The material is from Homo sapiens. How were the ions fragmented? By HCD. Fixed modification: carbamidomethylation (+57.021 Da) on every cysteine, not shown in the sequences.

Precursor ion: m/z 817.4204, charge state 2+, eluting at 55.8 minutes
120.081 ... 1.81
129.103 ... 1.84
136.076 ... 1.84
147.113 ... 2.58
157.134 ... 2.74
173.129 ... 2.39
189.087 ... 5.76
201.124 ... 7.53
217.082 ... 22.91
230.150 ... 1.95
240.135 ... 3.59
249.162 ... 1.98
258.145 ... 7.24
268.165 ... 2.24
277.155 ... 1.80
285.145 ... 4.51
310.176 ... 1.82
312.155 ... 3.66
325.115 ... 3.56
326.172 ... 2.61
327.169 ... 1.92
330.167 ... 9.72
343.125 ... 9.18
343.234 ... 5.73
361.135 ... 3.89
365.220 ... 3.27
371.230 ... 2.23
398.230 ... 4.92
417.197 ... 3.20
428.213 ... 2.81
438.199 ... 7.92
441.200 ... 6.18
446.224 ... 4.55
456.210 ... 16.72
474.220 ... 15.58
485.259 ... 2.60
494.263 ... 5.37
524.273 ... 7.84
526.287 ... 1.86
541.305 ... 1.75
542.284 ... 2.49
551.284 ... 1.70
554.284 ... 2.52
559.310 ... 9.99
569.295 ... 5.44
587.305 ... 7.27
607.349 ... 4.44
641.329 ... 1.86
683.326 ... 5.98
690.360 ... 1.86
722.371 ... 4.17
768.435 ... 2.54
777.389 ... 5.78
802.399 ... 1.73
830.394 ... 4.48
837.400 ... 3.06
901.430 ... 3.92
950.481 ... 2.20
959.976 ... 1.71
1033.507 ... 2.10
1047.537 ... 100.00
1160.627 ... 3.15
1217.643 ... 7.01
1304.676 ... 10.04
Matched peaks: imm(F) 120.081; y1-H2O 129.103; y1 147.113; a2 189.087; y2-NH3 201.124; b2 217.082; internal ISG-H2O 240.135; internal ISG 258.145; internal GIP 268.165; b3-H2O 312.155; internal PLD 326.172; b3 330.167; y3 365.220; internal ISGI 371.230; b4 417.197; internal PLDD 441.200; a5 446.224; b5-H2O 456.210; b5 474.220; y4 494.263; y9++ 524.273; internal PLDDI 554.284; a6 559.310; b6-H2O 569.295; b6 587.305; y5 607.349; internal PLDDIE 683.326; y6 722.371; y7 837.400; y8 950.481; y9 1047.537; y10 1160.627; y11 1217.643; y12 1304.676
Candidates, best first:
1) SEISGIPLDDIEFAK | 0.99
Chemical formula: C73H116N16O26; Theoretical neutral mass: 1632.8247 Da; Precursor mass error: +1.0 ppm; Intensity explained: 76%; Bond coverage: 12 of 14; From protein: Ubiquitin carboxyl-terminal hydrolase 47 (USP47, Q96K76); Position in protein: 1260-1274; Observed mass: 1632.826 Da; Order not fixed by the main ion series: S1-E2, F13-A14